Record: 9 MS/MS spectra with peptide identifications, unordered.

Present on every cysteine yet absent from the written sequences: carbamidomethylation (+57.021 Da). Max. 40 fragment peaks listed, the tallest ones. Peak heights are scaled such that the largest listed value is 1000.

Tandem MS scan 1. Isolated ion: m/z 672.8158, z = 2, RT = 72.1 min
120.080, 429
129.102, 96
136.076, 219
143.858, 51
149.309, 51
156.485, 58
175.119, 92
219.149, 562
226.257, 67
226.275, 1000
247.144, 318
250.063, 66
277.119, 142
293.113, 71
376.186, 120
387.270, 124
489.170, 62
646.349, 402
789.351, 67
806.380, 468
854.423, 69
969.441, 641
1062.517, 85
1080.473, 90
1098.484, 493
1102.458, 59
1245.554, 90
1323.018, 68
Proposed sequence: VFEYCGSDVLR (99%)
Monoisotopic mass: 1343.6180 Da
Explained intensity: 71%
From protein: arginine--tRNA ligase (CHLRE_03g143887v5, A0A2K3DV46)
Marked peaks:
ion	m/z
imm. F	120.080
imm. Y	136.076
y1	175.119
a2	219.149
b2	247.144
FE internal	277.119
EY internal	293.113
b3	376.186
y3	387.270
y6	646.349
y7-NH3	789.351
y7	806.380
y8	969.441
y9-H2O	1080.473
y9	1098.484
y10	1245.554

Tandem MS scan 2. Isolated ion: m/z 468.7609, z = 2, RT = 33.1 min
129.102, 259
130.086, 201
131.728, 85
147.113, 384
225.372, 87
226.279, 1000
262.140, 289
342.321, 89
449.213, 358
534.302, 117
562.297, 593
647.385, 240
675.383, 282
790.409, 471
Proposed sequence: RYELIDK (98%)
Monoisotopic mass: 935.5076 Da
Explained intensity: 72%
From protein: Uncharacterized protein (CHLRE_02g081250v5, A0A2K3E0L8)
Marked peaks:
ion	m/z
y1-H2O	129.102
y1-NH3	130.086
y1	147.113
y2	262.140
b3	449.213
a4	534.302
b4	562.297
a5	647.385
b5	675.383
b6	790.409

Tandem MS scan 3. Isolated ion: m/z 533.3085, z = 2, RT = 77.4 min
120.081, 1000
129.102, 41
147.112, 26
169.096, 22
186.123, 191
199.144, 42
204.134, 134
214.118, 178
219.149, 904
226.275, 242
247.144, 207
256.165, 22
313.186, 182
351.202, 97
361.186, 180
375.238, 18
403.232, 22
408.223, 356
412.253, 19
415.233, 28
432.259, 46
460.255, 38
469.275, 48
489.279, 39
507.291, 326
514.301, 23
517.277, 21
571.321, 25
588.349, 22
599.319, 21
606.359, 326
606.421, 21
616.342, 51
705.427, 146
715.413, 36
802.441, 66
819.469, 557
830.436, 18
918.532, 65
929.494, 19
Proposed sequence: FVNVVVGFGK (99%)
Monoisotopic mass: 1064.6019 Da
Explained intensity: 89%
From protein: 40S ribosomal protein S30 (CHLRE_16g666301v5, A8JF66)
Marked peaks:
ion	m/z
imm. F	120.081
y1-H2O	129.102
y1	147.112
y2-H2O	186.123
VV internal	199.144
y2	204.134
VN internal	214.118
a2	219.149
b2	247.144
VVG internal	256.165
VNV internal	313.186
y3	351.202
b3	361.186
VVGF internal	403.232
y4	408.223
VNVV internal	412.253
a4	432.259
b4	460.255
y5	507.291
y6	606.359
y7	705.427
b7	715.413
y8-NH3	802.441
y8	819.469
y9	918.532

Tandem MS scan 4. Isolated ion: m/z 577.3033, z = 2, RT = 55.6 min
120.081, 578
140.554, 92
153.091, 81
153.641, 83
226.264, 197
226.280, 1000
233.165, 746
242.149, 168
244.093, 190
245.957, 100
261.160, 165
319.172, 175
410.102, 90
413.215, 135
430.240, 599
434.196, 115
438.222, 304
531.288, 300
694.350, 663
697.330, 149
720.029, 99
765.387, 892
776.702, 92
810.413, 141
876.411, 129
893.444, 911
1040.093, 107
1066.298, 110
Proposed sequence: FLQAYTPGTR (99%)
Monoisotopic mass: 1152.5928 Da
Explained intensity: 66%
From protein: Large ribosomal subunit protein uL2c (rpl2, Q8HTL2)
Marked peaks:
ion	m/z
imm. F	120.081
a2	233.165
LQ internal	242.149
b2	261.160
y4-NH3	413.215
y4	430.240
y8-H2O++	438.222
y5	531.288
y6	694.350
y7	765.387
y8-NH3	876.411
y8	893.444

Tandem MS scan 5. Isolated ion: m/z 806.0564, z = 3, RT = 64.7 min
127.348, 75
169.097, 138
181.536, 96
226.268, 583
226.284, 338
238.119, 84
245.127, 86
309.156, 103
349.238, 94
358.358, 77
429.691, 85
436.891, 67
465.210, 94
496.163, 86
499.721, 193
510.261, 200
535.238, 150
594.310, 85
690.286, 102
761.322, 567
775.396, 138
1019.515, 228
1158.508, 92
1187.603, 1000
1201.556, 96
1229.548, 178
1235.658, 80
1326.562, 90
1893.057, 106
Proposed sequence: M[Oxidation]RDEAAAPASAAAPAPFLTEEQR (90%)
Monoisotopic mass: 2415.1489 Da
Explained intensity: 65%
From protein: MI domain-containing protein (CHLRE_09g415800v5, A0A2K3DG12)
Marked peaks:
ion	m/z
AP internal	169.097
PF internal	245.127
b8++	429.691
b9++	465.210
b10-H2O++	499.721
y8++	510.261
b11-H2O++	535.238
y10++	594.310
b6	690.286
b7	761.322
y6	775.396
y8	1019.515
b12	1158.508
y10	1187.603
a13	1201.556
b13	1229.548

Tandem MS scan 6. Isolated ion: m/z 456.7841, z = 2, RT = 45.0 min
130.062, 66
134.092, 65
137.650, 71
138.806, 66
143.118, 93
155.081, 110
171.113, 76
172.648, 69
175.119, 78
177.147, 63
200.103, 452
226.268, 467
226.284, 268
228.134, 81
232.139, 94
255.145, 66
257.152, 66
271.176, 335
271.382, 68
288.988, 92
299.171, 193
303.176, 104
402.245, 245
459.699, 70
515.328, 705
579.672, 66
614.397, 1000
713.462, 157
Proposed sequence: AGAVVLVAGR (99%)
Monoisotopic mass: 911.5553 Da
Explained intensity: 68%
From protein: SAP domain-containing protein (CHLRE_15g635650v5, A0A0M5MUP5)
Marked peaks:
ion	m/z
AV-CO internal	143.118
AV internal	171.113
y1	175.119
b3	200.103
GAV internal	228.134
y2	232.139
a4	271.176
b4	299.171
y3	303.176
y4	402.245
y5	515.328
y6	614.397
y7	713.462

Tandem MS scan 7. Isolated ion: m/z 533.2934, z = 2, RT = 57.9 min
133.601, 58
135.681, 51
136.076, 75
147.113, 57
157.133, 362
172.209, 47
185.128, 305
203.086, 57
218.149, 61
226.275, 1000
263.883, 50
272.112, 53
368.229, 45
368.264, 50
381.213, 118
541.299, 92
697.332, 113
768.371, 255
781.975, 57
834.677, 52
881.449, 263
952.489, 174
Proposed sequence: IAIANAMYAK (99%)
Monoisotopic mass: 1064.5689 Da
Explained intensity: 54%
From protein: Small ribosomal subunit protein uS7c (rps7, P48267)
Marked peaks:
ion	m/z
imm. Y	136.076
y1	147.113
a2	157.133
b2	185.128
AM internal	203.086
y2	218.149
y3	381.213
y6	697.332
y7	768.371
y8	881.449
y9	952.489

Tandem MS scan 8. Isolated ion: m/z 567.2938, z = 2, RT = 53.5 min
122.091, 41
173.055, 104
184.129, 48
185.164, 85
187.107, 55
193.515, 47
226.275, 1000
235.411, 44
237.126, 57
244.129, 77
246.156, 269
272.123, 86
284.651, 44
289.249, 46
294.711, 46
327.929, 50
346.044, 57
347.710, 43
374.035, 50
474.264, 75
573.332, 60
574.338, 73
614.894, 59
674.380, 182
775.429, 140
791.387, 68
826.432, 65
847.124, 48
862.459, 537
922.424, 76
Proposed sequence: DGVSTTVIDAR (99%)
Monoisotopic mass: 1132.5724 Da
Explained intensity: 44%
From protein: 1-deoxy-D-xylulose-5-phosphate synthase (dxs, O81954)
Marked peaks:
ion	m/z
b2	173.055
VS internal	187.107
a3	244.129
y2	246.156
b3	272.123
y4	474.264
y5	573.332
y6	674.380
y7	775.429
y8	862.459

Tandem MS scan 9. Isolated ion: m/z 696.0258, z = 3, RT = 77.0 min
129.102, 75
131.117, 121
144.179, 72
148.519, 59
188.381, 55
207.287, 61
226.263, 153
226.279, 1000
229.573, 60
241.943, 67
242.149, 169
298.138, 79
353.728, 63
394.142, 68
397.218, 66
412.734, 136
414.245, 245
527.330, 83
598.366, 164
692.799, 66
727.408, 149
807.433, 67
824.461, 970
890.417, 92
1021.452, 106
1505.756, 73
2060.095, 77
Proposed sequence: LQEEKFDMLQPEAIPAAR (90%)
Monoisotopic mass: 2085.0565 Da
Explained intensity: 52%
From protein: Uncharacterized protein (CHLRE_01g001100v5, A0A2K3E4N7)
Marked peaks:
ion	m/z
b2	242.149
PEA internal	298.138
FDM internal	394.142
y4-NH3	397.218
y8++	412.734
y4	414.245
y5	527.330
y6	598.366
y7	727.408
y8-NH3	807.433
y8	824.461
b7	890.417

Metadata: Organisms in this study: Synechocystis sp. PCC 6803 and Chlamydomonas reinhardtii. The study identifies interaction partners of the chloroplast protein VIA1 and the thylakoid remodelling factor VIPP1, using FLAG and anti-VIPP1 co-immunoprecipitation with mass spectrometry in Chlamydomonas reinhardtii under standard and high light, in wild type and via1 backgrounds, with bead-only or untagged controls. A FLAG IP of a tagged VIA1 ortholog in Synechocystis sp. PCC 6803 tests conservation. Recorded for this sample: extract: co-immunoprecipitation eluate, in-gel trypsin digest. The peptides result from digestion with trypsin. Fragmentation | HCD.